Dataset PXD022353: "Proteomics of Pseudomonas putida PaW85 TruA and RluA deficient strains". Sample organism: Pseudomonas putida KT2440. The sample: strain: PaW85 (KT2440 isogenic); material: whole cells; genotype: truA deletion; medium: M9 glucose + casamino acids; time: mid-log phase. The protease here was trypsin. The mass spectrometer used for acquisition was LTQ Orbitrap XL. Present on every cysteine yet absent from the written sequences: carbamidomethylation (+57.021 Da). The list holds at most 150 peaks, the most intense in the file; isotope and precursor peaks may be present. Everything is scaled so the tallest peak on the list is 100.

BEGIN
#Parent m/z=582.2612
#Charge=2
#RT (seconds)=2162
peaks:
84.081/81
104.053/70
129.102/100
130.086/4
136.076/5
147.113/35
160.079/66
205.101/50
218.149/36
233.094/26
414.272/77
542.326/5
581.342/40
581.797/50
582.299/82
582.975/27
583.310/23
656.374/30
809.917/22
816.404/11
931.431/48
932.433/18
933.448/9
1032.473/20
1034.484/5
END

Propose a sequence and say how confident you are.
MTDCNGAPVAK (99%)

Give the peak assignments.
129.102 -> y1-H2O | 84.081 -> imm. K-NH3 | 414.272 -> y4 | 104.053 -> imm. M | 205.101 -> a2 | 931.431 -> y9 | 218.149 -> y2 | 147.113 -> y1 | 656.374 -> y7 | 233.094 -> b2 | 1032.473 -> y10 | 932.433 -> y9 isotope | 816.404 -> y8 | 542.326 -> y6 | 130.086 -> y1-NH3

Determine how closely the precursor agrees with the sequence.
Theoretical m/z = 582.2628, thus error = -2.8 ppm.

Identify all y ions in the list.
y1, y2, y4, y6, y7, y8, y9 and y10.